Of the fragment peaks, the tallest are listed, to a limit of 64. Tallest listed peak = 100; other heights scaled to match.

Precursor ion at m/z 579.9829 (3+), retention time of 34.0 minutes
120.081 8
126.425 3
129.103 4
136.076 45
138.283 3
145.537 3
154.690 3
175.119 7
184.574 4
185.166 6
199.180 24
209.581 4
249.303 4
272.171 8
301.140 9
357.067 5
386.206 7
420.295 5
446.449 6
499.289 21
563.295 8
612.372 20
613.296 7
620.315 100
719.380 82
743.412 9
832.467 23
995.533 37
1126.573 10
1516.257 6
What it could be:
* IIASNIMYIVGQYPR [firm, 99%]
Modifications: none
Elemental formula: C80H128N20O21S
Calculated mass: 1736.9284 Da
Mass error: -0.9 ppm
Backbone bonds with an ion: 9 of 14
Order not shown by the fragments: I1-N5, Q12-Y13
Ions assigned: [(620.32, "y5"), (719.38, "y6"), (136.08, "imm(Y)"), (995.53, "y8"), (199.18, "a2"), (832.47, "y7"), (499.29, "b5"), (612.37, "b6"), (1126.57, "y9"), (743.41, "b7"), (563.30, "y4"), (272.17, "y2"), (386.21, "internal IASN"), (175.12, "y1")]

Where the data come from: The sample derives from Homo sapiens. Recorded for this sample: run type: fraction series; strain: Hep3B; material: cells; health: hepatocellular carcinoma; method: Q Exactive, data-dependent LC-MS/MS; fraction: fraction 23. Tandem mass spectra were obtained by HCD.